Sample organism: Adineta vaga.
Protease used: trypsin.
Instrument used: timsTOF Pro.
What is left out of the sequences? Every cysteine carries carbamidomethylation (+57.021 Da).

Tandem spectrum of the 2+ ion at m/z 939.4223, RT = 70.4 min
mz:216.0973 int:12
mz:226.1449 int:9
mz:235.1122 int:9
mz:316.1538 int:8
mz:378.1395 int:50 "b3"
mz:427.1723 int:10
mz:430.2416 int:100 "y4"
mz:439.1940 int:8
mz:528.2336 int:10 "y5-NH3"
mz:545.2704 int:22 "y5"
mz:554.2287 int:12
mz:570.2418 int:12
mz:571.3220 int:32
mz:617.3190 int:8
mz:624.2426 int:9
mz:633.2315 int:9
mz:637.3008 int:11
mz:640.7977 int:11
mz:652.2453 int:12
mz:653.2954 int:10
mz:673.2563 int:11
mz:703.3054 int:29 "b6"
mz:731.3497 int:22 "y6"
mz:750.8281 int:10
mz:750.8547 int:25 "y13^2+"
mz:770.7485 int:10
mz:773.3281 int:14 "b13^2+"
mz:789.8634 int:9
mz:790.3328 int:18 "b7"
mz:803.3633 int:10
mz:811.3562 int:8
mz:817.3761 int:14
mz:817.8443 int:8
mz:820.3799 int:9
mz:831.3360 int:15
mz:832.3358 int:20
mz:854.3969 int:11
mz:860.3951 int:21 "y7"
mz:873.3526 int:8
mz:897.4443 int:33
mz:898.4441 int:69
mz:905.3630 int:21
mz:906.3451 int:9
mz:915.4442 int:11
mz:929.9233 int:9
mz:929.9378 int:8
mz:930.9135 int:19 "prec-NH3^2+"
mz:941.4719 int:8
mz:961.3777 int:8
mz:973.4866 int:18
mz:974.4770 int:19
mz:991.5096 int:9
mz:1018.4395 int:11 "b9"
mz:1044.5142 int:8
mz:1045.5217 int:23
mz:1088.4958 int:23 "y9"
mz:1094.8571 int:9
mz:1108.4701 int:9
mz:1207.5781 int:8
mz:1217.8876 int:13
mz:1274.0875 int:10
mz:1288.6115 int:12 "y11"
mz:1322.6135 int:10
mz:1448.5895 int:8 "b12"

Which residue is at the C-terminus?
Arginine (R)

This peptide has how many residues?
It has 16 residues.

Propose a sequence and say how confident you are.
1. (pyro)-QEHPDLSEVEWDPTGR, 99%

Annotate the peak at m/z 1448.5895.
The ion b12 accounts for m/z 1448.5895: the first 12 residues (QEHPDLSEVEWD), charge 1+.